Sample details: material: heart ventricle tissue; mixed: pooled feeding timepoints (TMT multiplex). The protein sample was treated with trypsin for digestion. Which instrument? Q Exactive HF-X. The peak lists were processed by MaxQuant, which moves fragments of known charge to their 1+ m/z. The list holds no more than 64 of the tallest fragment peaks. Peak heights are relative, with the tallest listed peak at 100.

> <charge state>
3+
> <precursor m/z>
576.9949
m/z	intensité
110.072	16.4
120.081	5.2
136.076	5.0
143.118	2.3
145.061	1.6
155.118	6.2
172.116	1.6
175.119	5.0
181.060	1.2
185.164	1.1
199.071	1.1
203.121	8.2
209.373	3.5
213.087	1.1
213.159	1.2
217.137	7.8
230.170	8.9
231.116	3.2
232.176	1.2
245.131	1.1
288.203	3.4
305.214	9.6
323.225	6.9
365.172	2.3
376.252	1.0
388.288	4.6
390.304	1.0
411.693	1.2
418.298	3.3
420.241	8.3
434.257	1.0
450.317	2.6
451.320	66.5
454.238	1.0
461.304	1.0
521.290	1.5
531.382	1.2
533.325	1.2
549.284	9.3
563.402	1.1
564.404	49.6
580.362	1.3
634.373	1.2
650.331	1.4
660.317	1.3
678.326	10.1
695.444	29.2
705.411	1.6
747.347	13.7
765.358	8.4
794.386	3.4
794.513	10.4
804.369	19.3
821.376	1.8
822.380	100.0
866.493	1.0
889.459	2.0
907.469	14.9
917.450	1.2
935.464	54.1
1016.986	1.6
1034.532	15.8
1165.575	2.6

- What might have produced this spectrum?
  (+304.21)-DEESGIVMLK(+304.21)
Chance of being right: 99%
Other possibilities: none in contention

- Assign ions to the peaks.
  822.380 b(5)+; 451.320 y(1)+; 935.464 b(6)+; 564.404 y(2)+; 695.444 y(3)+; 804.369 b(5)-H2O+; 1034.532 b(7)+; 907.469 a(6)+; 747.347 b(4)-H2O+; 794.513 y(4)+; 678.326 b(3)+; 305.214 cleaved tag; 549.284 b(2)+; 765.358 b(4)+; 420.241 b(1)+; 203.121 int(VM-CO); 217.137 int(ML-CO); 794.386 a(5)+; 231.116 int(VM); 1165.575 b(8)+; 145.061 int(SG); 521.290 a(2)+; 650.331 a(3)+; 660.317 b(3)-H2O+; 917.450 b(6)-H2O+; 213.159 int(IV); 245.131 int(ML); 185.164 int(IV-CO)

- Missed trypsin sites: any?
  No.